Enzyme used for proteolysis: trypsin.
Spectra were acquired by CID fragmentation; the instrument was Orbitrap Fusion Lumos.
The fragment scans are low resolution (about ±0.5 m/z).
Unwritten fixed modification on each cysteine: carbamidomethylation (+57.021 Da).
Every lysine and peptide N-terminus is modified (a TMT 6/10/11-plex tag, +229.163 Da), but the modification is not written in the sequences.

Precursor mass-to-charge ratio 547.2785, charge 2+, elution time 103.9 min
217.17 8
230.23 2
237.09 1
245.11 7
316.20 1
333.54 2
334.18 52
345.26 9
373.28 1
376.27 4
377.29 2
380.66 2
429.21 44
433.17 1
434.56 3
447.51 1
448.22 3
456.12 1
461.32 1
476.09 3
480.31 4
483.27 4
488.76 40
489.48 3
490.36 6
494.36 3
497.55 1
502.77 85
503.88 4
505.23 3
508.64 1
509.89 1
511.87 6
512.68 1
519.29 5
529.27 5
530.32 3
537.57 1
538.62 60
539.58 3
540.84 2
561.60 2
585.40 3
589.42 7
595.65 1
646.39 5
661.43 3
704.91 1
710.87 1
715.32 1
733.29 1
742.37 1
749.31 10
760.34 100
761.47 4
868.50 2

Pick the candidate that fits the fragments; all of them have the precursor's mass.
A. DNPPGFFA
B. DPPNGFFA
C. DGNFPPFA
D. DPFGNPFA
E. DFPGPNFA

D, namely DPFGNPFA.

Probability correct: 99%
Ions assigned: 334.18 = y3; 448.22 = y4; 505.23 = y5; 749.31 = y7; 345.26 = b1; 589.42 = b3; 646.39 = b4; 760.34 = b5; 538.62 = precursor-H2O^2+; 761.47 = b5 iso1